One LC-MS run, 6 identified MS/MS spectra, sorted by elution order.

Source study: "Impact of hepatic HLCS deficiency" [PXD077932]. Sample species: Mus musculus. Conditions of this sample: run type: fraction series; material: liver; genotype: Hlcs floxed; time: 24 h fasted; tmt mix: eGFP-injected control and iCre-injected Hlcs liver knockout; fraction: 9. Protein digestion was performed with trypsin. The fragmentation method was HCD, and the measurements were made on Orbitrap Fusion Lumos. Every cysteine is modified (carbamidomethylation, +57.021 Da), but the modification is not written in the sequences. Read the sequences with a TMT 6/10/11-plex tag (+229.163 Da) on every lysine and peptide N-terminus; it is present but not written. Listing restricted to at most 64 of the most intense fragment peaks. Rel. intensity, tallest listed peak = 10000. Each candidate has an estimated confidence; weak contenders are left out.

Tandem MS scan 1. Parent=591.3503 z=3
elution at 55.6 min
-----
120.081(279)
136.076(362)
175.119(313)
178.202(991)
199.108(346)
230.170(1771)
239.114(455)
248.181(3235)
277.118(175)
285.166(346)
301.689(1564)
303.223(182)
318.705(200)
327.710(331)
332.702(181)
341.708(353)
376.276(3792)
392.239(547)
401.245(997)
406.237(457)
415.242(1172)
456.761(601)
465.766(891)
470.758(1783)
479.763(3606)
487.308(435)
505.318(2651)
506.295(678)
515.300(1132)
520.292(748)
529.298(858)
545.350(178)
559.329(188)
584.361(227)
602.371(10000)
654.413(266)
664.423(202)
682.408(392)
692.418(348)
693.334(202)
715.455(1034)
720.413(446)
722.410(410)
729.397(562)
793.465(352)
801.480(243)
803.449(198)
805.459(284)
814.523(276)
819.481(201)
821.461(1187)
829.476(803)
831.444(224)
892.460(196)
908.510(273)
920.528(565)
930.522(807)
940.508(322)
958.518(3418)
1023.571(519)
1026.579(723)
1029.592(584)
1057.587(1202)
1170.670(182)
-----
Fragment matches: 376.276 y1 +K, 505.318 y2 +E, 602.371 y3 +P, 301.689 y3++, 715.455 y4 +L, 814.523 y5 +V, 285.166 b3++ +HTT, 682.408 b4 +I, 341.708 b4++, 829.476 b5 +F, 415.242 b5++, 958.518 b6 +E, 479.763 b6++, 1057.587 b7 +V, 529.298 b7++, 1170.670 b8 +L, 487.308 y2-H2O, 584.361 y3-H2O, 332.702 b4-H2O++, 406.237 b5-H2O++, 940.508 b6-H2O, 470.758 b6-H2O++, 520.292 b7-H2O++, 654.413 a4, 801.480 a5, 930.522 a6, 1029.592 a7, 277.118 int FE, 120.081 Imm-F, 230.170 tag ion
Peptide: HTTIFEVLPEK (99%)

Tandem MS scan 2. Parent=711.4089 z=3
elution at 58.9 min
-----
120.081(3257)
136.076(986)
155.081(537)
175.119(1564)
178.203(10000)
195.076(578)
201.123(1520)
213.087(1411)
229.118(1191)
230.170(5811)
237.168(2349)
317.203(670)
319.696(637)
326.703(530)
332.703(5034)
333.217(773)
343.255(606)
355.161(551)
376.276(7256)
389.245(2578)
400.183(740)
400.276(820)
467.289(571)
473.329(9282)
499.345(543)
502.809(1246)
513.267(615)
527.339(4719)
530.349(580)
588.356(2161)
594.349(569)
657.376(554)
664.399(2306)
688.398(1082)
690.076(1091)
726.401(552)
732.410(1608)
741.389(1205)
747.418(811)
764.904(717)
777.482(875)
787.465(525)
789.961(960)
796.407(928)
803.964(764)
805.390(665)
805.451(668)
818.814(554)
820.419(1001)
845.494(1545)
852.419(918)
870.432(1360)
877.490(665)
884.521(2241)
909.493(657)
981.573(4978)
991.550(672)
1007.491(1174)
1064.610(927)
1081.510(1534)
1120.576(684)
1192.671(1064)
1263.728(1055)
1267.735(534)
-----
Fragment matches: 175.119 y1 +R, 688.398 y6, 787.465 y7 +V, 884.521 y8 +P, 981.573 y9 +P, 317.203 b1 +S, 527.339 b3 +PL, 664.399 b4 +H, 332.703 b4++, 777.482 b5 +L, 389.245 b5++, 502.809 b7++ +VQ, 1064.610 y10-CH4SO, 1192.671 y11-CH4SO, 726.401 y13-NH3++, 499.345 a3, 690.076 precursor-CH4SO+++, 230.170 tag ion
Peptide: SPLHLVQM[Oxidation]PPVIVETAR (99%)

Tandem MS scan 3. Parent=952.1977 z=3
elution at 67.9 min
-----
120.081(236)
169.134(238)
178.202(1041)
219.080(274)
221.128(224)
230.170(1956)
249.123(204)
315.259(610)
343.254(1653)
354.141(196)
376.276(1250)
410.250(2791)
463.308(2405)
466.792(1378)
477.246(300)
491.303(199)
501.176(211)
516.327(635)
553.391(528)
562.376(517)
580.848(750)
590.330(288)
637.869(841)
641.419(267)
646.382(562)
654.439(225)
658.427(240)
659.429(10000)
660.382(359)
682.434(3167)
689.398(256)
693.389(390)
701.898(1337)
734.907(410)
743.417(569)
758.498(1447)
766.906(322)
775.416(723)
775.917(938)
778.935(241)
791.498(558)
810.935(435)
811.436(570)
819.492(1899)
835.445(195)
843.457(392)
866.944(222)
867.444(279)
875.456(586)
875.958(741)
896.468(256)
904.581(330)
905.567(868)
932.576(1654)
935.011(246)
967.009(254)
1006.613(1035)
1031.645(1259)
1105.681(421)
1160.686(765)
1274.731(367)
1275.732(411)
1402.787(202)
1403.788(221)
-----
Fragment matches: 376.276 y1 +K, 463.308 y2 +S, 562.376 y3 +V, 659.429 y4 +P, 758.498 y5 +V, 905.567 y6 +F, 1006.613 y7 +T, 1105.681 y8 +V, 343.254 b1 +L, 553.391 b3 +PL, 682.434 b4 +E, 819.492 b5 +H, 410.250 b5++, 932.576 b6 +L, 466.792 b6++, 1031.645 b7 +V, 516.327 b7++, 1160.686 b8 +E, 580.848 b8++, 1274.731 b9 +N, 637.869 b9++, 1402.787 b10 +Q, 701.898 b10++, 775.416 b11++ +M[Oxidation], 810.935 b12++ +A, 875.456 b13++ +E, 641.419 y4-H2O, 693.389 b10-NH3++, 766.906 b11-NH3++, 866.944 b13-NH3++, 967.009 b15-NH3++, 315.259 a1, 654.439 a4, 791.498 a5, 904.581 a6, 219.080 int M[Oxidation]A, 221.128 int TF-CO, 249.123 int TF, 477.246 int PLEH, 590.330 int PLEHL, 689.398 int PLEHLV, 120.081 Imm-F, 230.170 tag ion, 775.917 b11++ isotope, 811.436 b12++ isotope, 867.444 b13-NH3++ isotope, 875.958 b13++ isotope, 1275.732 b9 isotope, 1403.788 b10 isotope
Peptide: LPLEHLVENQM[Oxidation]AEVTFVPVSK (99%)

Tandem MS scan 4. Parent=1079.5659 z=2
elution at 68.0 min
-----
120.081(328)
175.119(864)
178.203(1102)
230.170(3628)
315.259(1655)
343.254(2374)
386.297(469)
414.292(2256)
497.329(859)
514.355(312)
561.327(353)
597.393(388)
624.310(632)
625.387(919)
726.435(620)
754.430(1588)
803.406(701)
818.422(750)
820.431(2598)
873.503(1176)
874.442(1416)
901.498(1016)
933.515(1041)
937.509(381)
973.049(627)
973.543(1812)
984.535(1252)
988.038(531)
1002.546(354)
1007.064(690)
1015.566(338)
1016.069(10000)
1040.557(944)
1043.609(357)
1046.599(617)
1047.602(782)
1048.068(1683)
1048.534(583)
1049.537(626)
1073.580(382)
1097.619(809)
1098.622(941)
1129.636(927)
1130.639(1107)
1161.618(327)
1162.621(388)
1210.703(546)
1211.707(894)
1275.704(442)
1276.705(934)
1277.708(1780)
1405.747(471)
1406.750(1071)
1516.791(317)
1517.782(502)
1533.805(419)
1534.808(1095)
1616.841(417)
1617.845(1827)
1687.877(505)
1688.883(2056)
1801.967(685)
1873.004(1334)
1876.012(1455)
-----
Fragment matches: 175.119 y1 +R, 624.310 y6, 820.431 y8 +PV, 933.515 y9 +L, 1046.599 y10 +I, 343.254 b1 +L, 414.292 b2 +A, 561.327 b3 +M[Oxidation], 818.422 b5 +QE, 1534.808 b11, 803.406 y8-NH3, 1129.636 y11-CH4SO, 1276.705 y12-CH4SO, 1405.747 y13-CH4SO, 1533.805 y14-CH4SO, 497.329 b3-CH4SO, 625.387 b4-CH4SO, 754.430 b5-CH4SO, 901.498 b6-CH4SO, 1048.534 b7-CH4SO, 1161.618 b8-CH4SO, 1517.782 b11-NH3, 315.259 a1, 386.297 a2, 120.081 Imm-F, 230.170 tag ion, 1047.602 y10 isotope, 1049.537 b7-CH4SO isotope, 1130.639 y11-CH4SO isotope, 1162.621 b8-CH4SO isotope
Peptide: LAM[Oxidation]QEFM[Oxidation]ILPVGASSFR (99%)

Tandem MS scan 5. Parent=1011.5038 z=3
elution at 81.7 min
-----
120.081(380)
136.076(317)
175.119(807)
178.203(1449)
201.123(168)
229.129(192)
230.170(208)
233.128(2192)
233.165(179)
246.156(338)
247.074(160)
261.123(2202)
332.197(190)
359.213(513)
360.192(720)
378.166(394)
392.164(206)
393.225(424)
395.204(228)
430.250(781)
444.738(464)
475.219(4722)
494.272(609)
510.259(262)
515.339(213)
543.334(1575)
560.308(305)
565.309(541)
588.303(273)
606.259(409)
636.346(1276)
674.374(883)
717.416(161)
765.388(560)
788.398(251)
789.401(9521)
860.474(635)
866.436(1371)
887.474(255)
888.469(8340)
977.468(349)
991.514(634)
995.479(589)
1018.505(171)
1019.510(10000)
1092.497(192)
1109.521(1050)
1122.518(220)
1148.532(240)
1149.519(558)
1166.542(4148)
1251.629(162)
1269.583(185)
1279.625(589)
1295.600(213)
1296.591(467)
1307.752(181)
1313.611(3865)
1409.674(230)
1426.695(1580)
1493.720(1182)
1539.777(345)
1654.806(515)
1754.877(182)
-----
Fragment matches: 175.119 y1 +R, 246.156 y2 +A, 393.225 y3 +F, 494.272 y4 +T, 565.309 y5 +A, 636.346 y6 +A, 765.388 y7 +E, 866.436 y8 +T, 995.479 y9 +E, 1109.521 y10 +N, 1166.542 y11 +G, 1313.611 y12 +F, 1426.695 y13 +L, 1539.777 y14 +I, 1654.806 y15 +D, 359.213 b1 +E, 430.250 b2 +A, 543.334 b3 +L, 674.374 b4 +M, 789.401 b5 +D, 888.469 b6 +V, 1019.510 b7 +M, 1279.625 b9 +PY, 1493.720 b11 +VD, 229.129 y2-NH3, 977.468 y9-H2O, 1092.497 y10-NH3, 1148.532 y11-H2O, 1149.519 y11-NH3, 1295.600 y12-H2O, 1296.591 y12-NH3, 1409.674 y13-NH3, 515.339 a3, 860.474 a6, 991.514 a7, 1251.629 a9, 233.128 int PY-CO, 247.074 int MD, 261.123 int PY, 360.192 int PYV, 378.166 int YVD, 392.164 int MPY, 475.219 int PYVD, 588.303 int PYVDI, 120.081 Imm-F, 136.076 Imm-Y, 230.170 tag ion
Peptide: EALMDVMPYVDILFGNETEAATFAR (99%)

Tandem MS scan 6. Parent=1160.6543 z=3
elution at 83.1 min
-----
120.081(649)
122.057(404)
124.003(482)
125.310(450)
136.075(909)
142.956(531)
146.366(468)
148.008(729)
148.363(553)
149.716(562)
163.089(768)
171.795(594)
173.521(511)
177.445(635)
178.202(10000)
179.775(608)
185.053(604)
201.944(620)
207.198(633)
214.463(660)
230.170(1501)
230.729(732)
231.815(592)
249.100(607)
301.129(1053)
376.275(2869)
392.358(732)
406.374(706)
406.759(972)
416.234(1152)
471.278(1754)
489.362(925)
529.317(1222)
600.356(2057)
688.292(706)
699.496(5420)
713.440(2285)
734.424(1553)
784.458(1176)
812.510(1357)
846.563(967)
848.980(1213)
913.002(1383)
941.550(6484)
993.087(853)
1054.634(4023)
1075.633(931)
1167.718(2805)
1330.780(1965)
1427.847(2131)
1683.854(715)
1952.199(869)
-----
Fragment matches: 376.275 y1 +K, 489.362 y2 +L, 699.496 y4 +PL, 846.563 y5 +F, 1075.633 y7 +DN, 1427.847 y11, 416.234 b2 +AD, 529.317 b3 +I, 600.356 b4 +A, 713.440 b5 +L, 812.510 b6 +V, 941.550 b7 +E, 1054.634 b8 +L, 1167.718 b9 +L, 1330.780 b10 +Y, 734.424 b11++ +H, 913.002 b14++ +VEE, 301.129 int YH, 120.081 Imm-F, 136.075 Imm-Y, 230.170 tag ion
Peptide: ADIALVELLYHVEELDPGVVDNFPLLK (99%)